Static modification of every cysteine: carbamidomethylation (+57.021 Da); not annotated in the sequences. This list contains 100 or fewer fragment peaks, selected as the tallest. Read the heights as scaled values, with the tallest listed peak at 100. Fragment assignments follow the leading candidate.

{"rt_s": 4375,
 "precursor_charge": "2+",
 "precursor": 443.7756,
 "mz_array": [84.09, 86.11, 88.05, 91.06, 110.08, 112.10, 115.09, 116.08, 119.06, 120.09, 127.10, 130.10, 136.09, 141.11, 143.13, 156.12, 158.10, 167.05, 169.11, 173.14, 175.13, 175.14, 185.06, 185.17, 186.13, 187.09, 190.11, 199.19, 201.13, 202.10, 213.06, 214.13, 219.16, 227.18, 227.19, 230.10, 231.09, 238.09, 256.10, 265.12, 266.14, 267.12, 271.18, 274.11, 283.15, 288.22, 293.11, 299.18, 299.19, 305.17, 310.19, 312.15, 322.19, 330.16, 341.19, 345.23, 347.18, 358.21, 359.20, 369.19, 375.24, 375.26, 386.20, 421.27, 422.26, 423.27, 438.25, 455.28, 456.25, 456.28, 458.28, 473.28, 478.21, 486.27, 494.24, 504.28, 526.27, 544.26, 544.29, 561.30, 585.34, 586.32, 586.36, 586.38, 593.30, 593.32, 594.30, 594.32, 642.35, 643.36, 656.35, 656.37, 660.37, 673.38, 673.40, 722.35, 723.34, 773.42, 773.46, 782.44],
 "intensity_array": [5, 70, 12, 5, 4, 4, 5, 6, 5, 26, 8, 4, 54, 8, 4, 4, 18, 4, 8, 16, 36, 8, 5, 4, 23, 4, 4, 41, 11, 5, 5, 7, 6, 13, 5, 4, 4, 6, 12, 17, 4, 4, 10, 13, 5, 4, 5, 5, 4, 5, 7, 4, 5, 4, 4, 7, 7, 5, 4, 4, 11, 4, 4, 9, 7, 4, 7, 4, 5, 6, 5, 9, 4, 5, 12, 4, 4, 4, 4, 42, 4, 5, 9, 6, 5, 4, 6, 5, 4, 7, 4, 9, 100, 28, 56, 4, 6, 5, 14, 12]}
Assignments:
227.18 b2
358.21 y3-NH3
375.24 y3
486.27 y4-H2O
504.28 y4
561.30 y5
660.37 y6
773.46 y7
Putative peptide: IIVGESLR
Assignment confidence: 0.99
PTMs: none
Theoretical neutral mass: 885.5284 Da
Backbone bonds with an ion: 5 of 7
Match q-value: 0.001
Measured neutral mass: 885.537 Da
Residues whose order the peaks leave open: S6-R8

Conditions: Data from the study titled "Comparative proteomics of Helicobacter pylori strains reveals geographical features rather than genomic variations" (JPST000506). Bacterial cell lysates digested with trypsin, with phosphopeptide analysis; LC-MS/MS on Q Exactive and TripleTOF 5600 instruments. Experimental condition: organism: Helicobacter pylori. For digestion, trypsin was used.